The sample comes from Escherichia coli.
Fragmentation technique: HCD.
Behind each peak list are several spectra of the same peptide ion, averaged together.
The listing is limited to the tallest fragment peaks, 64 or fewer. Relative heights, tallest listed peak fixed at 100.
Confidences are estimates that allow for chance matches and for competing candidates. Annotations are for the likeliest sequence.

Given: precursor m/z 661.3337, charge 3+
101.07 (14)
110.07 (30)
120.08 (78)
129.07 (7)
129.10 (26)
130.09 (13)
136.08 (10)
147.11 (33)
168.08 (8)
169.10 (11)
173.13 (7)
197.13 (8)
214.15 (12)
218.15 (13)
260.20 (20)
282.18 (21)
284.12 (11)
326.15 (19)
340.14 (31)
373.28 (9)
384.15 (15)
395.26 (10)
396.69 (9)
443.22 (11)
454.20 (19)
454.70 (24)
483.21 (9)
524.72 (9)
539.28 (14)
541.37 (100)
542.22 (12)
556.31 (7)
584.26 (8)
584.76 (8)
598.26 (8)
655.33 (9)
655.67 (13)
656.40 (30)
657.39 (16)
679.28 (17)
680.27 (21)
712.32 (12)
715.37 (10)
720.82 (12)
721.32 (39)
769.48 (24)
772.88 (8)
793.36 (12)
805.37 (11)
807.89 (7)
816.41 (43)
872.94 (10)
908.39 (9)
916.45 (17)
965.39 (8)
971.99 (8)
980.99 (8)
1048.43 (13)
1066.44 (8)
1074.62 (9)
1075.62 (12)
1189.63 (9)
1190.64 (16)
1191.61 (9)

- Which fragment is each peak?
  147.11,y1
260.20,y2
373.28,y3
541.37,y5
656.40,y6
769.48,y7
1074.62,y10
1189.63,y11
680.27,b7
793.36,b8
908.39,b9
454.70,b9++
965.39,b10
483.21,b10++
1066.44,b11
721.32,b14++
805.37,b16++
129.10,y1-H2O
130.09,y1-NH3
214.15,y4-NH3++
1048.43,b11-H2O
524.72,b11-H2O++
598.26,b12-H2O++
712.32,b14-H2O++
655.33,parent-H2O+++
655.67,parent-NH3+++
169.10,internal PA
282.18,internal PAL
284.12,internal DPA
395.26,internal PALI
110.07,H immonium
120.08,F immonium

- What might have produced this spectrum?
  Q(pyro)GTDTGHLN(deam)GTFLDPALIK
P(correct): 99%
Other possibilities: none

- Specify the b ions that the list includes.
  b7, b8, b9, b10, b11, b14 and b16.

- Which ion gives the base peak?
  It is y5 at m/z 541.37: the last 5 residues (PALIK), charge 1+.